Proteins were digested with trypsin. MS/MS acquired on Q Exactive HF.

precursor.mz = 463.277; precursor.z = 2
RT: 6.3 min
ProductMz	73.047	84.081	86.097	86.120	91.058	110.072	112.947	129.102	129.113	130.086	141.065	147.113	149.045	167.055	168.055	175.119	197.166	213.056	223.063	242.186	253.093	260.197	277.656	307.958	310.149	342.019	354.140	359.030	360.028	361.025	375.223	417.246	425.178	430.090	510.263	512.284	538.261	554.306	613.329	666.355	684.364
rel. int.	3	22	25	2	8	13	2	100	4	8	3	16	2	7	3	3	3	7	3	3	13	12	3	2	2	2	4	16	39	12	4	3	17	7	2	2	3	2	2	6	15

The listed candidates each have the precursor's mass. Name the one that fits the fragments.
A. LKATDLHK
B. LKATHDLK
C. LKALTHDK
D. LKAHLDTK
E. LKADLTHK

Which one? B, LKATHDLK. b and y ions matched to peaks: 5 for A, 8 for B, 4 for C, 4 for D and 4 for E.

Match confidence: 0.99
Annotation: 84.081 is immonium K-17, 86.097 is immonium L/I, 110.072 is immonium H, 129.102 is y1-18, 130.086 is y1-17, 147.113 is y1, 242.186 is b2, 260.197 is y2, 310.149 is internal ATH, 354.140 is internal THD, 375.223 is y3, 425.178 is internal ATHD, 512.284 is y4, 613.329 is y5, 666.355 is b6, 684.364 is y6